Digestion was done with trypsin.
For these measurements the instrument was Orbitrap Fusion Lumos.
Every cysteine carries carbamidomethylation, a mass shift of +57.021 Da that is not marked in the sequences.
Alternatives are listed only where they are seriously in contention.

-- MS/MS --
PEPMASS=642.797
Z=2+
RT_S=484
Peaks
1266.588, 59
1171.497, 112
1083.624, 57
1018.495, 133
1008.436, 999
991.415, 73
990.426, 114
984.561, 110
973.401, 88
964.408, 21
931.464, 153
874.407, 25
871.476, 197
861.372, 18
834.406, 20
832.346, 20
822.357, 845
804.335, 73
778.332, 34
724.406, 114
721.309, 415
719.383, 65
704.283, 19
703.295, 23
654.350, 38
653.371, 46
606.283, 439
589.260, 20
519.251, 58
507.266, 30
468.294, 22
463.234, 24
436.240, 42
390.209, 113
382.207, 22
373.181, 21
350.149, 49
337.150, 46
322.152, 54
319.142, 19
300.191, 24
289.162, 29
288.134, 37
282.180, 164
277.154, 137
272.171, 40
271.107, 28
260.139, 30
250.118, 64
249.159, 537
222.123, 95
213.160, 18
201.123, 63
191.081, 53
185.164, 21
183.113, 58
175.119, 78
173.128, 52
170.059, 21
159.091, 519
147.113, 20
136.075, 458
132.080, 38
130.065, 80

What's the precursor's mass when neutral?
From (m/z − 1.00728) × 2 we get 1283.579 Da.

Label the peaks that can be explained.
y1 +R 175.119; y2 +N 289.162; y3 +T 390.209; y4 +E 519.251; y5 +S 606.283; y6 +D 721.309; y7 +T 822.357; y8 +W 1008.436; y9 +Y 1171.497; b2 +LY 277.154; b3 +W 463.234; y3-NH3 373.181; y5-NH3 589.260; y6-H2O 703.295; y6-NH3 704.283; y8-H2O 990.426; y8-NH3 991.415; a2 249.159; int. WT-CO 260.139; int. WT 288.134; int. YW-CO 322.152; int. YW 350.149; imm(Y) 136.075; imm(W) 159.091

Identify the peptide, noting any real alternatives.
LYWTDSETNR 99%

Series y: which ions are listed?
y1, y2, y3, y4, y5, y6, y7, y8 and y9.

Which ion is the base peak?
At m/z 1008.436: y8, corresponding to the last 8 residues (WTDSETNR), charge 1+.

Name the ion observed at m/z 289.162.
For m/z 289.162, the assignment is y2: the last 2 residues (NR), charge 1+.

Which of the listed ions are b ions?
b2 and b3.